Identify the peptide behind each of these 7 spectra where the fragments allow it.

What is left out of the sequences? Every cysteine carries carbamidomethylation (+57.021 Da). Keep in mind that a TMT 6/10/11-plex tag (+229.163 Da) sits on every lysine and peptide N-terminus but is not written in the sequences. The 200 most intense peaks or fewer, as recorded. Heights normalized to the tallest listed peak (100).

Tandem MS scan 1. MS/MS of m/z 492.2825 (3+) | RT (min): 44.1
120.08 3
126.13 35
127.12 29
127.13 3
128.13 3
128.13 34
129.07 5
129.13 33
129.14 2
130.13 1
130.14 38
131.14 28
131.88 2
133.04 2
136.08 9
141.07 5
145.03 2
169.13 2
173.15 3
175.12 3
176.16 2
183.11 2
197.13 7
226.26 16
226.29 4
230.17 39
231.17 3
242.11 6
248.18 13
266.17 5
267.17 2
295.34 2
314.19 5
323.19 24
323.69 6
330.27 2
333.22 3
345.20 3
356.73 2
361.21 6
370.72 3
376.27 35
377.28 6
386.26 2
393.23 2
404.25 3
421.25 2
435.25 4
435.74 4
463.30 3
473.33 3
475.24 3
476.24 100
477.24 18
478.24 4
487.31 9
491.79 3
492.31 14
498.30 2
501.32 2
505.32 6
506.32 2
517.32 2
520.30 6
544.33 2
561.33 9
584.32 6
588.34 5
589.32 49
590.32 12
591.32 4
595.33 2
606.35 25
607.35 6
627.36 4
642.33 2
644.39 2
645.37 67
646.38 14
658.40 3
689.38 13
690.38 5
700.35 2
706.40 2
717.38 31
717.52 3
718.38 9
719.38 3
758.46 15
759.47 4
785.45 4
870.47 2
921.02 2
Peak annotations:
376.27 y1
505.32 y2
645.37 y4
323.19 y4 2+
758.46 y5
361.21 b1
476.24 b2
589.32 b3
717.38 b4
487.31 y2-H2O
627.36 y4-H2O
314.19 y4-H2O 2+
370.72 y5-H2O 2+
435.25 y6-NH3 2+
700.35 b4-NH3
333.22 a1
561.33 a3
689.38 a4
141.07 internal-GT(-h2o)
230.17 intact tag
126.13 tag reporter
127.12 tag reporter
127.13 tag reporter
128.13 tag reporter
128.13 tag reporter
129.13 tag reporter
129.14 tag reporter
130.13 tag reporter
130.14 tag reporter
131.14 tag reporter
231.17 intact tag iso1
323.69 y4 2+ iso1
377.28 y1 iso1
435.74 y6-NH3 2+ iso1
477.24 b2 iso1
506.32 y2 iso1
590.32 b3 iso1
591.32 b3 iso2
646.38 y4 iso1
690.38 a4 iso1
718.38 b4 iso1
719.38 b4 iso2
759.47 y5 iso1
Peptide: MDLQIGT(-h2o)EK (prob. 85%)
Organism: Homo sapiens; Residues the ladder does not order: G6-T7

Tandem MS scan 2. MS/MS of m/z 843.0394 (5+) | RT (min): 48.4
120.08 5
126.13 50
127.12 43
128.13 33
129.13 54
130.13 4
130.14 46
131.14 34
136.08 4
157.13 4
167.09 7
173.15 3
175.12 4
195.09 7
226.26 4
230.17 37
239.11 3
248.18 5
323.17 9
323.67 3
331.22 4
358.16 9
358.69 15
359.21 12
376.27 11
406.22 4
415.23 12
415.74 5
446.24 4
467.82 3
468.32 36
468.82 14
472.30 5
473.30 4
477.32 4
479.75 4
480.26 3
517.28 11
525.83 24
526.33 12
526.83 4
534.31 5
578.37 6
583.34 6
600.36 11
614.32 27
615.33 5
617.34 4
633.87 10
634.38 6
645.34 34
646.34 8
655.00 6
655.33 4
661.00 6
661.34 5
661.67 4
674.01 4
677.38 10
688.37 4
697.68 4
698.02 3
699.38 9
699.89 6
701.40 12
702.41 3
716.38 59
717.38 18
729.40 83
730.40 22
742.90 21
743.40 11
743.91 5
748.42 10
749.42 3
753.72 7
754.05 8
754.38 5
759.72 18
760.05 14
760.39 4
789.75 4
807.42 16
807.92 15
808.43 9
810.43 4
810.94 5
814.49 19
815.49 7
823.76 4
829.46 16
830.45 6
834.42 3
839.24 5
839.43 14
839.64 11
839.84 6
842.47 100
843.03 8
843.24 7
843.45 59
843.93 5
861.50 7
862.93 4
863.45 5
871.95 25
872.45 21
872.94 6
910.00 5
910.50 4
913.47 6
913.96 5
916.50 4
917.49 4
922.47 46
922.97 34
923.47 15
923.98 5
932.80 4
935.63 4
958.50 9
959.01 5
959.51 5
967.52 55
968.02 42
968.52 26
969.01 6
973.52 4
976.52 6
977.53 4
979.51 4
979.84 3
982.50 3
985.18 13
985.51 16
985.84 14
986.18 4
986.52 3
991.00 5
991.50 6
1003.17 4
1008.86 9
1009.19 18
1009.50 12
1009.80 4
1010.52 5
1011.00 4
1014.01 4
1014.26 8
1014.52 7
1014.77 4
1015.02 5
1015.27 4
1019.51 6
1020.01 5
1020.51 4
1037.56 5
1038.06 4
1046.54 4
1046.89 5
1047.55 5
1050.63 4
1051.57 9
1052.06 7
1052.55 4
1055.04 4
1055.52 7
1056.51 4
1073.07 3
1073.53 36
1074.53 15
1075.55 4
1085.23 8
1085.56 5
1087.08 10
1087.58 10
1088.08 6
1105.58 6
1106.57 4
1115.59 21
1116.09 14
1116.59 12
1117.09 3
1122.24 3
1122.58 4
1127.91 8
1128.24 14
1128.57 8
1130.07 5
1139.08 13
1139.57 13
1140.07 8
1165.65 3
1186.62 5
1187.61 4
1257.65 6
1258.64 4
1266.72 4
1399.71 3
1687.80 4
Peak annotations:
376.27 y1
477.32 y2
578.37 y3
935.63 y4
468.32 y4 2+
525.83 y5 2+
583.34 y6 2+
1266.72 y7
633.87 y7 2+
699.38 y8 2+
742.90 y9 2+
807.42 y10 2+
871.95 y11 2+
922.47 y12 2+
991.00 y13 2+
661.00 y13 3+
1019.51 y14 2+
1055.04 y15 2+
1139.08 y17 2+
759.72 y17 3+
985.18 y21 3+
1008.86 y22 3+
1046.54 y23 3+
1127.91 y25 3+
359.21 b1
446.24 b2
517.28 b3
645.34 b4
716.38 b5
829.46 b6
958.50 b7
1073.53 b8
1186.62 b9
1257.65 b10
910.00 b13 2+
967.52 b14 2+
1051.57 b16 2+
1087.08 b17 2+
1115.59 b18 2+
789.75 b19 3+
862.93 y11-H2O 2+
913.47 y12-H2O 2+
982.50 y13-NH3 2+
1010.52 y14-H2O 2+
1011.00 y14-NH3 2+
1130.07 y17-H2O 2+
1055.52 b8-H2O
331.22 a1
617.34 a4
839.24 p-H2O 5+
839.43 p-NH3 5+
167.09 internal-GH-CO
195.09 internal-GH
239.11 internal-HT
677.38 internal-GFKD
120.08 imm. F
230.17 intact tag
126.13 tag reporter
127.12 tag reporter
128.13 tag reporter
129.13 tag reporter
130.13 tag reporter
130.14 tag reporter
131.14 tag reporter
468.82 y4 2+ iso1
526.33 y5 2+ iso1
526.83 y5 2+ iso2
646.34 b4 iso1
661.34 y13 3+ iso1
699.89 y8 2+ iso1
717.38 b5 iso1
743.40 y9 2+ iso1
743.91 y9 2+ iso2
760.05 y17 3+ iso1
807.92 y10 2+ iso1
808.43 y10 2+ iso2
839.64 p-NH3 5+ iso1
839.84 p-NH3 5+ iso2
872.45 y11 2+ iso1
872.94 y11 2+ iso2
913.96 y12-H2O 2+ iso1
922.97 y12 2+ iso1
923.47 y12 2+ iso2
959.51 b7 iso1
968.02 b14 2+ iso1
968.52 b14 2+ iso2
985.51 y21 3+ iso1
985.84 y21 3+ iso2
986.18 y21 3+ iso3
991.50 y13 2+ iso1
1009.19 y22 3+ iso1
1020.01 y14 2+ iso1
1020.51 y14 2+ iso2
1052.06 b16 2+ iso1
1052.55 b16 2+ iso2
1074.53 b8 iso1
1087.58 b17 2+ iso1
1088.08 b17 2+ iso2
1116.09 b18 2+ iso1
1116.59 b18 2+ iso2
1117.09 b18 2+ iso3
1128.24 y25 3+ iso1
1128.57 y25 3+ iso2
1139.57 y17 2+ iso1
1140.07 y17 2+ iso2
1187.61 b9 iso1
1258.64 b10 iso1
Peptide: ESAQAIEDLAGFKDPAAGHTEESMTDDKTTK isolated at M+1 (prob. 99%)
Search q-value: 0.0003; Organism: Homo sapiens; Residues the ladder does not order: G11-K13, P15-A16

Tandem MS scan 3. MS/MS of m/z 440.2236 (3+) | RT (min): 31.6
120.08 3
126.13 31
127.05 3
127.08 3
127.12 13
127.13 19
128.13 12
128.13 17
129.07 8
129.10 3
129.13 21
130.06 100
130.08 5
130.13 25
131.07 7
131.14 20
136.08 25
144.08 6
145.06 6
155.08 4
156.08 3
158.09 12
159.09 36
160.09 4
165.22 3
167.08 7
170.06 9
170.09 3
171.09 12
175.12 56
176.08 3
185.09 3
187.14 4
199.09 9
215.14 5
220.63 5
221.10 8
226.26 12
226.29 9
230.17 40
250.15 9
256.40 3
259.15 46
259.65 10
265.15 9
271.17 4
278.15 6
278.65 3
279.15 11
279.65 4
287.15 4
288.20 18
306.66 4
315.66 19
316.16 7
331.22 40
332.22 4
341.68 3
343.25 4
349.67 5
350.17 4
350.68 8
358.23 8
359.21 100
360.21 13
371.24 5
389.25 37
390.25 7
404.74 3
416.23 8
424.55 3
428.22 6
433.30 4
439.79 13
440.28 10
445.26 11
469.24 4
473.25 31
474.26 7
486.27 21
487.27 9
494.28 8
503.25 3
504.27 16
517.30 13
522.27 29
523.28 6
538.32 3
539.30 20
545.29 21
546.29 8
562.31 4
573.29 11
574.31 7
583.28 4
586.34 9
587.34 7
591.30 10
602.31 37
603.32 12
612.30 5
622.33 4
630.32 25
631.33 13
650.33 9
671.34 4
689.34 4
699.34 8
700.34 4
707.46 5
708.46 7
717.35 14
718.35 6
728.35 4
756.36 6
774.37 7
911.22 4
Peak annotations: no assignments
Peptide: none found

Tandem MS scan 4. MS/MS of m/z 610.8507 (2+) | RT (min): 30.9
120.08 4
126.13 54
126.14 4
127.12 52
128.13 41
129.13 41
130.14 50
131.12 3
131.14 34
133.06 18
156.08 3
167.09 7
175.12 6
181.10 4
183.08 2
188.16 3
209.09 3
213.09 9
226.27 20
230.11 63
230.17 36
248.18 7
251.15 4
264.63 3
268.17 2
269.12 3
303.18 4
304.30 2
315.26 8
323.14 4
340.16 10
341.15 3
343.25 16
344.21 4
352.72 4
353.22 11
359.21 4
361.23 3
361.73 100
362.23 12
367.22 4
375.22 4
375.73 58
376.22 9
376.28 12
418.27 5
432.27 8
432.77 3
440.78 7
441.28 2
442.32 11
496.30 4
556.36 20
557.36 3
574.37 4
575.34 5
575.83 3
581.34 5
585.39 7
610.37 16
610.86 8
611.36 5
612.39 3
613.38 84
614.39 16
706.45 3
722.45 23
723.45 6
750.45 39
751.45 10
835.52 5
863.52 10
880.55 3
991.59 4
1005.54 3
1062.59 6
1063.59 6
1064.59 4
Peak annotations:
133.06 y1
230.11 y2
343.25 b1
442.32 b2
556.36 b3
613.38 b4
750.45 b5
375.73 b5 2+
863.52 b6
432.27 b6 2+
991.59 b7
496.30 b7 2+
213.09 y2-NH3
340.16 y3-H2O
341.15 y3-NH3
367.22 b5-NH3 2+
315.26 a1
585.39 a4
722.45 a5
251.15 internal-HL
230.17 intact tag
126.13 tag reporter
127.12 tag reporter
128.13 tag reporter
129.13 tag reporter
130.14 tag reporter
131.14 tag reporter
376.22 b5 2+ iso1
432.77 b6 2+ iso1
557.36 b3 iso1
614.39 b4 iso1
723.45 a5 iso1
751.45 b5 iso1
Peptide: IVNGHLQPN (prob. 99%)
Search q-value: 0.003; Organism: Homo sapiens; Residues the ladder does not order: none

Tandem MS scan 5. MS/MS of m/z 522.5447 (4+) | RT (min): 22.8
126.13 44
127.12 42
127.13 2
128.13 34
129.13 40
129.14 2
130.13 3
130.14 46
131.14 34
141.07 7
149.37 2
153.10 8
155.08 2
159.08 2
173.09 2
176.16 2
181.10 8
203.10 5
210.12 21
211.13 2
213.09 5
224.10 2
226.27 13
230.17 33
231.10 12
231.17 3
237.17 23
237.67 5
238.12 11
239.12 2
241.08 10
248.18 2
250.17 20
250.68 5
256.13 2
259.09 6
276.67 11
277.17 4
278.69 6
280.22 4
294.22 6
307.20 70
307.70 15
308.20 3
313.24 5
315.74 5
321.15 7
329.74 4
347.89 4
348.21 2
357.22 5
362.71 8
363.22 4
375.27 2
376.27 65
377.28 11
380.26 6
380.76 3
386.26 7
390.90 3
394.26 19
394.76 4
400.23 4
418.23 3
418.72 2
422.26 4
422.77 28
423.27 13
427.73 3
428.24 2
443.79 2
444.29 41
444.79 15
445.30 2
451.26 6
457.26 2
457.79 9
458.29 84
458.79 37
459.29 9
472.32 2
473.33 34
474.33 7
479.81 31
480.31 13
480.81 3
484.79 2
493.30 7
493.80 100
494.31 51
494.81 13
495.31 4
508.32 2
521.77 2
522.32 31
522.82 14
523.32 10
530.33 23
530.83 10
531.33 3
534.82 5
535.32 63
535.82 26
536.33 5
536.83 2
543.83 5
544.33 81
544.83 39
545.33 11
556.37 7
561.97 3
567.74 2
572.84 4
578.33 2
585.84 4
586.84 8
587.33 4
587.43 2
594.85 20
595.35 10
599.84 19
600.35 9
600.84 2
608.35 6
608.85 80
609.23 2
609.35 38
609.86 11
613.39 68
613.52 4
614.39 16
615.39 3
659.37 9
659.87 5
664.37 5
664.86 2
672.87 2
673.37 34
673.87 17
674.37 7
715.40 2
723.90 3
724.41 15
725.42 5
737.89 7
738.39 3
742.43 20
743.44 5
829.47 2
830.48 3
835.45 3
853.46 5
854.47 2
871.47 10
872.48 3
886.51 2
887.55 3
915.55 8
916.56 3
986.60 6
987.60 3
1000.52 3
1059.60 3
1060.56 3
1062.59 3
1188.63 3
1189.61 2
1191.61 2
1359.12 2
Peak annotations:
376.27 y1
473.33 y2
237.17 y2 2+
556.37 y3
278.69 y3 2+
613.39 y4
307.20 y4 2+
742.43 y5
871.47 y6
1000.52 y7
587.43 b1
294.22 b1 2+
329.74 b2 2+
394.26 b3 2+
422.77 b4 2+
458.29 b5 2+
986.60 b6
493.80 b6 2+
544.33 b7 2+
608.85 b8 2+
673.37 b9 2+
737.89 b10 2+
724.41 y5-H2O
362.71 y5-H2O 2+
853.46 y6-H2O
484.79 b6-H2O 2+
535.32 b7-H2O 2+
599.84 b8-H2O 2+
664.37 b9-H2O 2+
141.07 internal-GT(-h2o)
153.10 internal-T(-h2o)P-CO
155.08 internal-AT-H2O
173.09 internal-AT
181.10 internal-T(-h2o)P
203.10 internal-TE-CO
213.09 internal-TE-H2O
231.10 internal-TE
238.12 internal-GT(-h2o)P
241.08 internal-EE-H2O
259.09 internal-EE
230.17 intact tag
126.13 tag reporter
127.12 tag reporter
127.13 tag reporter
128.13 tag reporter
129.13 tag reporter
129.14 tag reporter
130.13 tag reporter
130.14 tag reporter
131.14 tag reporter
231.17 intact tag iso1
237.67 y2 2+ iso1
239.12 internal-GT(-h2o)P iso1
307.70 y4 2+ iso1
308.20 y4 2+ iso2
377.28 y1 iso1
394.76 b3 2+ iso1
423.27 b4 2+ iso1
458.79 b5 2+ iso1
459.29 b5 2+ iso2
474.33 y2 iso1
494.31 b6 2+ iso1
494.81 b6 2+ iso2
495.31 b6 2+ iso3
535.82 b7-H2O 2+ iso1
536.33 b7-H2O 2+ iso2
536.83 b7-H2O 2+ iso3
544.83 b7 2+ iso1
545.33 b7 2+ iso2
600.35 b8-H2O 2+ iso1
600.84 b8-H2O 2+ iso2
609.35 b8 2+ iso1
609.86 b8 2+ iso2
614.39 y4 iso1
615.39 y4 iso2
664.86 b9-H2O 2+ iso1
673.87 b9 2+ iso1
674.37 b9 2+ iso2
725.42 y5-H2O iso1
743.44 y5 iso1
854.47 y6-H2O iso1
Peptide: KAEGAATEEEGT(-h2o)PK (prob. 90%)
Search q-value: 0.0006; Organism: Homo sapiens; Residues the ladder does not order: none

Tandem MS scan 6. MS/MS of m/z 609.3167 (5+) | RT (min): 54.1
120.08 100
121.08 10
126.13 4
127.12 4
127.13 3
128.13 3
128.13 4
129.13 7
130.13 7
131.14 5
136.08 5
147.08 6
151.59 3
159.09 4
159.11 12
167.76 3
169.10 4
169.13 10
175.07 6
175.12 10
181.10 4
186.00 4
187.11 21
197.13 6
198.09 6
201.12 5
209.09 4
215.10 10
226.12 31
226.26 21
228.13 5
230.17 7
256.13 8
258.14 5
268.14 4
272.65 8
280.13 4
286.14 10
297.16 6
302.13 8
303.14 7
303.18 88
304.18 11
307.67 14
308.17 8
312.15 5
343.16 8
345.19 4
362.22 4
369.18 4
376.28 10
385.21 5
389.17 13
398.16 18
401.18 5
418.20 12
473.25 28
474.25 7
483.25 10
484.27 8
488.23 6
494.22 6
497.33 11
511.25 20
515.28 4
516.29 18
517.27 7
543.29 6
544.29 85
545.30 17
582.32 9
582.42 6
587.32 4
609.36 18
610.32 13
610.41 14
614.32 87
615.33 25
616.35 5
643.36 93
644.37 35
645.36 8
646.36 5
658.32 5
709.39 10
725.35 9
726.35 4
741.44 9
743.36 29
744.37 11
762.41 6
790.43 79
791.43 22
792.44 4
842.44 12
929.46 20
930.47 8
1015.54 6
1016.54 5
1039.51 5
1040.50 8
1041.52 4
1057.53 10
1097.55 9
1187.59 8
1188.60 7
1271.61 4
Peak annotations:
175.12 y1
303.18 y2
418.20 y3
517.27 y4
614.32 y5
307.67 y5 2+
743.36 y6
842.44 y7
929.46 y8
1057.53 y9
1271.61 y11
345.19 b1
473.25 b2
544.29 b3
643.36 b4
790.43 b5
1015.54 b7
1187.59 b9
401.18 y3-NH3
725.35 y6-H2O
1039.51 y9-H2O
1040.50 y9-NH3
516.29 a3
147.08 internal-SS-CO
159.11 internal-VS-CO
169.10 internal-VS-H2O
169.13 internal-PV-CO
175.07 internal-SS
187.11 internal-VS
197.13 internal-PV
215.10 internal-VD
226.12 internal-PQ
228.13 internal-VQ
302.13 internal-SVD
312.15 internal-PVD
343.16 internal-DVQ
385.21 internal-N(deam)GLV
389.17 internal-SSVD
398.16 internal-PQN(deam)G
511.25 internal-PQN(deam)GL
610.32 internal-PQN(deam)GLV
120.08 imm. F
230.17 intact tag
126.13 tag reporter
127.12 tag reporter
127.13 tag reporter
128.13 tag reporter
128.13 tag reporter
129.13 tag reporter
130.13 tag reporter
131.14 tag reporter
121.08 imm. F iso1
304.18 y2 iso1
308.17 y5 2+ iso1
474.25 b2 iso1
615.33 y5 iso1
644.37 b4 iso1
726.35 y6-H2O iso1
744.37 y6 iso1
791.43 b5 iso1
792.44 b5 iso2
930.47 y8 iso1
1016.54 b7 iso1
1188.60 b9 iso1
Peptide: DQAVFPQN(deam)GLVVSSVDVQSVEPVDQR (prob. 90%)
Organism: Homo sapiens; Residues the ladder does not order: P6-Q7, N8-G9, L10-V15, D16-V17

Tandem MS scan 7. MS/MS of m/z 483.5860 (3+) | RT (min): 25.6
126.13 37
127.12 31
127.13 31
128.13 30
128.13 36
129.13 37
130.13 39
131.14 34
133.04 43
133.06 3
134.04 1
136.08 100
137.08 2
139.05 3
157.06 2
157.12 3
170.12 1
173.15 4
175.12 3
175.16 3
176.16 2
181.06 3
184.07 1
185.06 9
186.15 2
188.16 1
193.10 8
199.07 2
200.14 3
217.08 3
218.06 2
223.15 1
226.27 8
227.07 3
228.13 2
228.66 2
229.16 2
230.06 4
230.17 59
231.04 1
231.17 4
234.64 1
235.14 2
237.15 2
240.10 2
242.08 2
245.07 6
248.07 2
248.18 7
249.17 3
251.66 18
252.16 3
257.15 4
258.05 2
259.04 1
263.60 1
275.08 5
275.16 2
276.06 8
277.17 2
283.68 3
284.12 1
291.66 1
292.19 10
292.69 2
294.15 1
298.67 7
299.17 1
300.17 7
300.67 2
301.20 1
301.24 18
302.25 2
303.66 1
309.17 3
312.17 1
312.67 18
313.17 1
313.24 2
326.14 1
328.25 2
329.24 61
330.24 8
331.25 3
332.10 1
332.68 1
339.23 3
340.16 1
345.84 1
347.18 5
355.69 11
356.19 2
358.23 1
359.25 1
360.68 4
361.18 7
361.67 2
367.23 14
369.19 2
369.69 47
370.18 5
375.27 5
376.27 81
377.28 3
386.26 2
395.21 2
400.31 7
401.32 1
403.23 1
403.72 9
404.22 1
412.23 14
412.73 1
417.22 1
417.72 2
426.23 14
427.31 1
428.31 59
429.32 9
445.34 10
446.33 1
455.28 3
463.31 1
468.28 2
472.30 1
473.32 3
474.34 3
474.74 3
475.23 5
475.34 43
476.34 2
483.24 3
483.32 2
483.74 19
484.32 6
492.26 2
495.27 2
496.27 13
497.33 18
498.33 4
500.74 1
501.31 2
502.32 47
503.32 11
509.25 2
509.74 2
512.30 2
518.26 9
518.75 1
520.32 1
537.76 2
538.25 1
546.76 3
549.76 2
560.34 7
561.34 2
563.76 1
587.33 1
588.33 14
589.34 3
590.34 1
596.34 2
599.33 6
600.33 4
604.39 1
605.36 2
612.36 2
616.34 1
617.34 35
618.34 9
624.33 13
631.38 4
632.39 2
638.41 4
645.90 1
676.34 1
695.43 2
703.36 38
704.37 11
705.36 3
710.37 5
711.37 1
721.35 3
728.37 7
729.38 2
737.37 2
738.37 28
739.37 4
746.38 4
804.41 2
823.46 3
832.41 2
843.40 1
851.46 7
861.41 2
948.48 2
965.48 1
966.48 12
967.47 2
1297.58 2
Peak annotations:
376.27 y1
463.31 y2
520.32 y3
617.34 y4
309.17 y4 2+
746.38 y5
861.41 y6
329.24 b1
428.31 b2
588.33 b3
703.36 b4
359.25 y1-NH3
223.15 y2-H2O 2+
502.32 y3-H2O
251.66 y3-H2O 2+
599.33 y4-H2O
300.17 y4-H2O 2+
728.37 y5-H2O
843.40 y6-H2O
301.24 a1
400.31 a2
560.34 a3
242.08 internal-N(-nh3)GS
133.04 imm. C(cam)
230.17 intact tag
126.13 tag reporter
127.12 tag reporter
127.13 tag reporter
128.13 tag reporter
128.13 tag reporter
129.13 tag reporter
130.13 tag reporter
131.14 tag reporter
134.04 imm. C(cam) iso1
231.17 intact tag iso1
252.16 y3-H2O 2+ iso1
300.67 y4-H2O 2+ iso1
302.25 a1 iso1
377.28 y1 iso1
401.32 a2 iso1
503.32 y3-H2O iso1
561.34 a3 iso1
589.34 b3 iso1
590.34 b3 iso2
704.37 b4 iso1
705.36 b4 iso2
729.38 y5-H2O iso1
Peptide: VVCDEN(-nh3)GSK (prob. 75%)

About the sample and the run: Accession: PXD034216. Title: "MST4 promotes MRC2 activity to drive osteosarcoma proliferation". Organism(s): Homo sapiens. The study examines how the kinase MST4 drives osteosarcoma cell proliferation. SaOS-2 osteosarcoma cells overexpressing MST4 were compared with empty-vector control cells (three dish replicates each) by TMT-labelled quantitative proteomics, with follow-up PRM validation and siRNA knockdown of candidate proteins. Recorded for this sample: strain: SaOS-2; material: osteosarcoma cells; tmt mix: MST4 overexpression and empty vector control, three replicates each. Protease: trypsin. Spectra were recorded on Orbitrap Fusion using HCD fragmentation.